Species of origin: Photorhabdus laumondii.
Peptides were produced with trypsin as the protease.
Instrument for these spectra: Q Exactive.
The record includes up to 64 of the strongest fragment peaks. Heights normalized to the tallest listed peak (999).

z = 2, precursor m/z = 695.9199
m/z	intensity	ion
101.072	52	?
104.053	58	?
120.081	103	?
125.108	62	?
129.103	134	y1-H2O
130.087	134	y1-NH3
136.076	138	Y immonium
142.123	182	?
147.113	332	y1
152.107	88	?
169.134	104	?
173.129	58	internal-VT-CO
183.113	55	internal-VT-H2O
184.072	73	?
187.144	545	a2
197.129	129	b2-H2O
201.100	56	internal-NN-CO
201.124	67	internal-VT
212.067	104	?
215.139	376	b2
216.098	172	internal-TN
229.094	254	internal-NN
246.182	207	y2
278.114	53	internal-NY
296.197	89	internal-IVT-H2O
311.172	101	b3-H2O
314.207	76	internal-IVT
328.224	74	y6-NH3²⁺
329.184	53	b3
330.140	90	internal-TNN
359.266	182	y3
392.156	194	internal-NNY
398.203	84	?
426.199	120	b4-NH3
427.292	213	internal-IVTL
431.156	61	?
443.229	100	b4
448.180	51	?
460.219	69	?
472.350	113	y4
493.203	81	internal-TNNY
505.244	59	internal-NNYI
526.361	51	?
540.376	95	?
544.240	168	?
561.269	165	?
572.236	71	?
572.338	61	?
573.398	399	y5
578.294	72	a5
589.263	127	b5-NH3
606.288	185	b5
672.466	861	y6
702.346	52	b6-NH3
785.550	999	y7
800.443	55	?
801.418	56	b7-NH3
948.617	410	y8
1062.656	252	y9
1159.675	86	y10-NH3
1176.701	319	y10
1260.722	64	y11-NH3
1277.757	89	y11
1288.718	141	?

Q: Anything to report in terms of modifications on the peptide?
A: No modifications to list.

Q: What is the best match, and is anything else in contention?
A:
  LTNNYIVTLLVK [firm, 99%]